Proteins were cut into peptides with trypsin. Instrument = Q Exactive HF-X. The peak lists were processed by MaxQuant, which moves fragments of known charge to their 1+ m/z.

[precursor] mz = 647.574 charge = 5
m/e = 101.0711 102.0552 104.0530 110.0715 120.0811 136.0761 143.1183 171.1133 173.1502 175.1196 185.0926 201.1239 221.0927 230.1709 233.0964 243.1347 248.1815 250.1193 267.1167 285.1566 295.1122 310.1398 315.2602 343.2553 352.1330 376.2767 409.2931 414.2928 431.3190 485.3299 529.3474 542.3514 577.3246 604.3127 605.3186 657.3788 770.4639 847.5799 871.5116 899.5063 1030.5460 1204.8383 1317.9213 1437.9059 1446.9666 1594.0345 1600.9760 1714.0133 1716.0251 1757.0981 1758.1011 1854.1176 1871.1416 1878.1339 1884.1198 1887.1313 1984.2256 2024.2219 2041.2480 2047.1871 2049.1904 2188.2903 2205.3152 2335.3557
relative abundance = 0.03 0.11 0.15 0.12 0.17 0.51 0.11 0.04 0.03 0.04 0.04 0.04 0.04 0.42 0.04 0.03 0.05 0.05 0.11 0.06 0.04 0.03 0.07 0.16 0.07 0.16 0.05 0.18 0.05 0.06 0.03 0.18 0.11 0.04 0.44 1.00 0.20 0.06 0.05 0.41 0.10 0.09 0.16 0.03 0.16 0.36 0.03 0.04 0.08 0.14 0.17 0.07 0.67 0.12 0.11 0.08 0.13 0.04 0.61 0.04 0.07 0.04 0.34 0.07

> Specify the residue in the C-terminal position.
Lysine, symbol K.

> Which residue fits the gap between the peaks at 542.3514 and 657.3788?
The two peaks differ by 115.0274; this matches aspartate (D), residue mass 115.0269.

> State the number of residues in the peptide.
It contains 19 residues.

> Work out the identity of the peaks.
376.2767 y1
847.5799 y3
1204.8383 y4
1317.9213 y5
1446.9666 y6
1594.0345 y7
1757.0981 y8
1871.1416 y9
1984.2256 y10
2041.2480 y11
2335.3557 y13
343.2553 b1
414.2928 b2
542.3514 b3
657.3788 b4
770.4639 b5
899.5063 b6
1030.5460 b7
1854.1176 y9-NH3
2024.2219 y11-NH3
315.2602 a1
871.5116 a6
143.1183 int GI-CO
171.1133 int GI
221.0927 int YG
243.1347 int LE
267.1167 int MY-CO
285.1566 int GIN
295.1122 int MY
352.1330 int MYG
101.0711 Q immonium
102.0552 E immonium
104.0530 M immonium
120.0811 F immonium
136.0761 Y immonium
230.1709 cleaved tag
1758.1011 y8 13C

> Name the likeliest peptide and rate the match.
1. (+229.16)-IAQDLEMYGINYFEIK(+229.16)NK(+229.16)K(+229.16) | confident

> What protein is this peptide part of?
Ezrin (EZR, P15311), residues 194 to 212.

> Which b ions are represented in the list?
b1, b2, b3, b4, b5, b6 and b7.

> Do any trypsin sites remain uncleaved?
2, after K16 and K18.